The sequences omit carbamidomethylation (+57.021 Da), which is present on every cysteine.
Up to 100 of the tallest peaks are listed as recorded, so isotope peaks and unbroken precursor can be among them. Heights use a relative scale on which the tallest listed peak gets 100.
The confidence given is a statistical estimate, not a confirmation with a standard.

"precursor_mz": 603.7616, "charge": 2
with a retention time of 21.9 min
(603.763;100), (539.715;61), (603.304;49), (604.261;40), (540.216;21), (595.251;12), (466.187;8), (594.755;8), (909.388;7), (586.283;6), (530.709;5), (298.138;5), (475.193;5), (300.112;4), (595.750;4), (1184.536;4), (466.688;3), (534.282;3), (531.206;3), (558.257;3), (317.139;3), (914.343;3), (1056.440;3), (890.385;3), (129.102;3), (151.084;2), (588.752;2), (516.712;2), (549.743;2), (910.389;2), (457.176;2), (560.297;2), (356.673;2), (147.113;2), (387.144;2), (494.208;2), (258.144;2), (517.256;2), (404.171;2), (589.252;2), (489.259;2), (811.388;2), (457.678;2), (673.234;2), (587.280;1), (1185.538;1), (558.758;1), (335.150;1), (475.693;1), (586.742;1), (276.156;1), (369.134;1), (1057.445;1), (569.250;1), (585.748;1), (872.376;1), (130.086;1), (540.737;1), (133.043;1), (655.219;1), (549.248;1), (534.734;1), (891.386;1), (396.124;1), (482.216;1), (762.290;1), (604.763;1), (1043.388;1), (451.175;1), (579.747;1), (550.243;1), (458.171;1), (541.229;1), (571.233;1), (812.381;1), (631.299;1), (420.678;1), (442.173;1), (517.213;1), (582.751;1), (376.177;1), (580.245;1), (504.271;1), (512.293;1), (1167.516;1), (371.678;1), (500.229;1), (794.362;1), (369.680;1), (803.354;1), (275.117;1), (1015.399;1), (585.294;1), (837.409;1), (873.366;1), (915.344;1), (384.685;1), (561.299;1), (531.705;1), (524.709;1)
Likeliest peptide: CRSINYDEK with a sodium ion in place of a proton (+21.982 Da) (unlocalised) (confidence 90%)
Precursor neutral mass: 1205.509 Da
Annotation: 603.76 -> precursor++ | 603.30 -> a5 | 604.26 -> precursor++ isotope | 595.25 -> precursor-NH3++ | 594.76 -> precursor-H2O++ | 909.39 -> b7 | 530.71 -> b8++ | 298.14 -> y2 | 300.11 -> b2-NH3 | 595.75 -> precursor-NH3++ isotope | 531.21 -> b8++ isotope | 317.14 -> b2 | 890.39 -> y7 | 129.10 -> y1-H2O | 910.39 -> b7 isotope | 147.11 -> y1 | 387.14 -> b3-NH3 | 517.26 -> b4 | 404.17 -> b3 | 489.26 -> a4 | 872.38 -> y7-H2O | 130.09 -> y1-NH3 | 133.04 -> a1 | 891.39 -> y7 isotope | 604.76 -> precursor++ 2nd isotope | 1043.39 -> b8-NH3 | 631.30 -> b5 | 376.18 -> a3 | 500.23 -> b4-NH3 | 794.36 -> b6 | 803.35 -> y6 | 873.37 -> y7-NH3 | 531.71 -> b8++ 2nd isotope

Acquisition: Proteins were cut into peptides with trypsin. Mass spectrometer Orbitrap Exploris 480, fragmentation HCD.